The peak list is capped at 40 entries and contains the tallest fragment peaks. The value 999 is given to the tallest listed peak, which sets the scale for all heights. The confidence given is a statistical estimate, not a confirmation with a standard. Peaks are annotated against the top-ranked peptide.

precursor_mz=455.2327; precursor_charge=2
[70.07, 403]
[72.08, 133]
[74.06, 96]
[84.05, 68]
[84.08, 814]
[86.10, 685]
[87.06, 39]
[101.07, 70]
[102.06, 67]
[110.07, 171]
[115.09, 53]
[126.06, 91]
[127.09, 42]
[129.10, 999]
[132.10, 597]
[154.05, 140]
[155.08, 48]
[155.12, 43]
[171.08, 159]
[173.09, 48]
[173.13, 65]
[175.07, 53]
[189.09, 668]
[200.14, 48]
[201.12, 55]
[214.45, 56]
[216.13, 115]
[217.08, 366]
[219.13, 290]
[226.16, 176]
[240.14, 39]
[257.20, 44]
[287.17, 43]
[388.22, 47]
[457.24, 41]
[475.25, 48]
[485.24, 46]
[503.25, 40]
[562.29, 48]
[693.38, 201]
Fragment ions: 86.10 immonium L/I, 189.09 b2, 132.10 y1, 219.13 y2, 171.08 b2-H2O, 72.08 immonium V, 74.06 a1, 101.07 immonium Q, 84.05 immonium Q-NH3, 201.12 y2-H2O, 475.25 a5, 485.24 b5-H2O, 503.25 b5
Leading candidate: TSVSQTSSL
Confidence: 75%
Alternatives: SESKATSSL (prob. 10%)

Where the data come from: The sample under study is from Homo sapiens. The study examines how knocking out single genes of the HLA class I antigen processing and presentation machinery (B2M, TAP1, TAP2, TAPBP, IRF2, PDIA3, ERAP1, GANAB, SPPL3, CANX, CALR) in isogenic HAP1 cells changes the presented immunopeptidome compared with wild type cells. Three biological replicates per clone were immunoprecipitated for HLA-I peptides and measured by DDA and DIA, alongside shotgun proteomics. The sample: strain: HAP1; material: cultured cells; extract: HLA class I immunopeptides (W6/32 immunoprecipitation). The peptides were analyzed without enzymatic digestion. Fragmentation by HCD; spectra measured on Q Exactive HF.